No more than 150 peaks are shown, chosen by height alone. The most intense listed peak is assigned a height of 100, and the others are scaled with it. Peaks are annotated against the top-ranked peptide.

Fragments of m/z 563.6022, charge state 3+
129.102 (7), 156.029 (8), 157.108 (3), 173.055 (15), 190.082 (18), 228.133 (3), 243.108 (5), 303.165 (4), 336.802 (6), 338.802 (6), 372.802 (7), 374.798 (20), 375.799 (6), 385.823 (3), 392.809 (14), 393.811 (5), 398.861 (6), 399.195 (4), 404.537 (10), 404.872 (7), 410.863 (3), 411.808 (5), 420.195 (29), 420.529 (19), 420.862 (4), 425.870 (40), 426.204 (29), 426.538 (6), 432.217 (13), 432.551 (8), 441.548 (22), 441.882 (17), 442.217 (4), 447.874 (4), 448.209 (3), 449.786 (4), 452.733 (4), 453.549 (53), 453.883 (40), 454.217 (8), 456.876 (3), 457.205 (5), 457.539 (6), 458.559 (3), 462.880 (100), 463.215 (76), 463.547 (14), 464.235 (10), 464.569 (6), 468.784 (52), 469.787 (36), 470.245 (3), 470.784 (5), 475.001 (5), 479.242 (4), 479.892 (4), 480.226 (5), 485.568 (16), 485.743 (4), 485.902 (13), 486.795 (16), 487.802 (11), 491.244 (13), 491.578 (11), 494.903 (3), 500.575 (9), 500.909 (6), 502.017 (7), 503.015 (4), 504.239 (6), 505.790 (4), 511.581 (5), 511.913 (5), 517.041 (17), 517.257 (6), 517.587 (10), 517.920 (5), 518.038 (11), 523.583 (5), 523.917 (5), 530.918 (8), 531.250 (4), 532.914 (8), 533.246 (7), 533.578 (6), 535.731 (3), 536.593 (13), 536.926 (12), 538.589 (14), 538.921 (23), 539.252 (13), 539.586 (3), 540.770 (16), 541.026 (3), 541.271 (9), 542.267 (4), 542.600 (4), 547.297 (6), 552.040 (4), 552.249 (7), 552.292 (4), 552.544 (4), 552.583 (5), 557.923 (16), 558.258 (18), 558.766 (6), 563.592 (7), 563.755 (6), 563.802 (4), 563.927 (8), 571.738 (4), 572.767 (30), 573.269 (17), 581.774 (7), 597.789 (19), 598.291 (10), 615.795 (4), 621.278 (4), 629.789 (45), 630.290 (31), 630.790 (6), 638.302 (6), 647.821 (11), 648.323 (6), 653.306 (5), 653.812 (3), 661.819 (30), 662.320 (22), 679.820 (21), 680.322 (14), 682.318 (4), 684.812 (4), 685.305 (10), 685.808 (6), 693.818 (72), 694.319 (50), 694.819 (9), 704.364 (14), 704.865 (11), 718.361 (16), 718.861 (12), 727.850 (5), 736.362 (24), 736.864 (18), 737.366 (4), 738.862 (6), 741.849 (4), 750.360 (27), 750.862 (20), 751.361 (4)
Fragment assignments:
190.08 → y2
303.17 → y3
682.32 → y6
504.24 → b8++
572.77 → b9++
629.79 → b10++
693.82 → b11++
750.36 → b12++
173.06 → y2-NH3
621.28 → b10-NH3++
684.81 → b11-H2O++
685.31 → b11-NH3++
741.85 → b12-NH3++
542.27 → precursor-CH4SO+++
557.92 → precursor-NH3+++
542.60 → precursor-CH4SO+++ 13C
558.26 → precursor-NH3+++ 13C
573.27 → b9++ 13C
630.29 → b10++ 13C
630.79 → b10++ 13C2
685.81 → b11-NH3++ 13C
694.32 → b11++ 13C
694.82 → b11++ 13C2
750.86 → b12++ 13C
751.36 → b12++ 13C2
Likeliest peptide: RPSAYM(+15.99)REHNQLNG (very likely)
Modified residues: oxidation on M6
Elemental formula: C69H109N25O23S
Calculated mass: 1687.7849 Da
Share of listed intensity explained: 23%
Protein match: Transmembrane glycoprotein NMB (GPNMB, Q14956)
Location: 33-46
Protein's organism: Homo sapiens
Precursor neutral mass: 1687.785 Da

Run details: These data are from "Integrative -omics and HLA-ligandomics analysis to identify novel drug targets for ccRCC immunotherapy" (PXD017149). In terms of species, the sample is from Homo sapiens. Conditions of this sample: material: tumor tissue; clinical group: clear cell renal cell carcinoma; extract: HLA class II peptides (Tü39 and L243 immunoprecipitation). The samples were not digested with a protease. Setup: LTQ Orbitrap, HCD.